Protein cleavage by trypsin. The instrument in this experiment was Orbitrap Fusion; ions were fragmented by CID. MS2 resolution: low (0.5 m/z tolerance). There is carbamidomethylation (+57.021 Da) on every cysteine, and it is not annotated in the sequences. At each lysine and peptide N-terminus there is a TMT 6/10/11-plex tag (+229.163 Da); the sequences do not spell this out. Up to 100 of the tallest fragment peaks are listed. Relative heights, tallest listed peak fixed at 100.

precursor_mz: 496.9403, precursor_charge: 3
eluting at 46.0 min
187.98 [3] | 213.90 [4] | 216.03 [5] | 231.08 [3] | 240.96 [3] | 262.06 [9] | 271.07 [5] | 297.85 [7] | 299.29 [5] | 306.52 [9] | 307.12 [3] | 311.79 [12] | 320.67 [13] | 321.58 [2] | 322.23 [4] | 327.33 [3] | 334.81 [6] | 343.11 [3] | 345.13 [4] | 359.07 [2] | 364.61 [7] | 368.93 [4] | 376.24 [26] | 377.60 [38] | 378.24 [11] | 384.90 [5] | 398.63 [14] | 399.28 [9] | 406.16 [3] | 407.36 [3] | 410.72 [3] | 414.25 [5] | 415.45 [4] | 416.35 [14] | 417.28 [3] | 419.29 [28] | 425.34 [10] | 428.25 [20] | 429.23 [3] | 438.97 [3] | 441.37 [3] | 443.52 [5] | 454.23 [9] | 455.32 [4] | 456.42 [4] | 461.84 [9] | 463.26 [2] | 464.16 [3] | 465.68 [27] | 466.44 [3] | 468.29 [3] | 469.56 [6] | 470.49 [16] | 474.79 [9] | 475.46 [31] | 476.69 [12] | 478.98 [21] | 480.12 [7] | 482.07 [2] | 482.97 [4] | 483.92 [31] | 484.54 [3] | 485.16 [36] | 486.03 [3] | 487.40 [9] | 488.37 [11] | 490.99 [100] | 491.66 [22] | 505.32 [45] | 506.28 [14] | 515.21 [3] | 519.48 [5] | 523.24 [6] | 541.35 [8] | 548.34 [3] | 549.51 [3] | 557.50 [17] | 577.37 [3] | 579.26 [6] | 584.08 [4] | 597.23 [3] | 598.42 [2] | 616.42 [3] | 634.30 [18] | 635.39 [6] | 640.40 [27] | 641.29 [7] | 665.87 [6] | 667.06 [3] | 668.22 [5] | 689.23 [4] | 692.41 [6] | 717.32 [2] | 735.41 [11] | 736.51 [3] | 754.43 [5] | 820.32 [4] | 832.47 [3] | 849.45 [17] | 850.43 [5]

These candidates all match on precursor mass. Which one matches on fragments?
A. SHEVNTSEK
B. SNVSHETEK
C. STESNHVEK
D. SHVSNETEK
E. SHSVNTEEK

SHSVNTEEK, choice E. b and y ions matched to peaks: 5 for A, 7 for B, 6 for C, 12 for D and 16 for E.

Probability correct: 99%
Explained peaks:
311.79 → b4-H2O 2+
320.67 → b4 2+
376.24 → y1
377.60 → b5 2+
416.35 → y5-H2O 2+
419.29 → b6-H2O 2+
425.34 → y5 2+
428.25 → b6 2+
454.23 → b2
474.79 → y6 2+
483.92 → b7-H2O 2+
490.99 → prec-H2O 3+
505.32 → y2
506.28 → y2 iso1
523.24 → b3-H2O
541.35 → b3
557.50 → b8 2+
634.30 → y3
635.39 → y3 iso1
640.40 → b4
641.29 → b4 iso1
735.41 → y4
736.51 → y4 iso1
754.43 → b5
849.45 → y5
850.43 → y5 iso1